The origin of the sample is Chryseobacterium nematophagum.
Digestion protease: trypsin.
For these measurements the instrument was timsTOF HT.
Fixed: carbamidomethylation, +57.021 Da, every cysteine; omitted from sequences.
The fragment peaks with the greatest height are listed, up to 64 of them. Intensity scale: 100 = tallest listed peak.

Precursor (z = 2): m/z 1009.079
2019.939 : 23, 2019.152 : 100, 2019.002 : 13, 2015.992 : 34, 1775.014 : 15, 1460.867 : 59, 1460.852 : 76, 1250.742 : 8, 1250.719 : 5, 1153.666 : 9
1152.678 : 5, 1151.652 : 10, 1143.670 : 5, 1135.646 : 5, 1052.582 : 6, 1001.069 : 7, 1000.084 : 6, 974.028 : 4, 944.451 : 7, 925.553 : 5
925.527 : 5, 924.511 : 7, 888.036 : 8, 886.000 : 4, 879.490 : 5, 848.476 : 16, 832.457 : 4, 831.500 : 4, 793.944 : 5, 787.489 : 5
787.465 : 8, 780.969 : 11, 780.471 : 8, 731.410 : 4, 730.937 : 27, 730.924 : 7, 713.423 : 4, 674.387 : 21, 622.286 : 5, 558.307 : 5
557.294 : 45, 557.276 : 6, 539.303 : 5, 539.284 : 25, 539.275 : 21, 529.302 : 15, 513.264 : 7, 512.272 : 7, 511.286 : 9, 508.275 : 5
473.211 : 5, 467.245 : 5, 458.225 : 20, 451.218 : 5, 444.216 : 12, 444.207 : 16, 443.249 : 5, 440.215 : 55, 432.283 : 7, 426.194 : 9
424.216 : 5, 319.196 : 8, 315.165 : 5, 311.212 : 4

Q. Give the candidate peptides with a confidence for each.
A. IENTVPLVVQHLQNIATK (almost certain)

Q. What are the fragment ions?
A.
internal-NTV: 315.165
y3: 319.196
y4: 432.283
b4-H2O: 440.215
internal-ENTV: 444.207
b4: 458.225
y5-NH3: 529.302
b5-H2O: 539.284
b5: 557.294
y6: 674.387
y13++: 730.937
y14++: 780.471
y14++ isotope: 780.969
y7: 787.465
b8-H2O: 848.476
y16-NH3++: 879.490
y8: 924.511
prec-H2O++: 1000.084
y9: 1052.582
y10: 1151.652
y11: 1250.719
y13: 1460.852
y16: 1775.014

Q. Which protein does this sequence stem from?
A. Uncharacterized protein (D1632_12245, A0A3M7L6N4), residues 40 to 57.

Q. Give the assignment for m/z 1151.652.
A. Identity of m/z 1151.652: y10 - the last 10 residues (VQHLQNIATK), charge 1+.

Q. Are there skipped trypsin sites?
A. Zero.

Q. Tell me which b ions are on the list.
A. b4 and b5.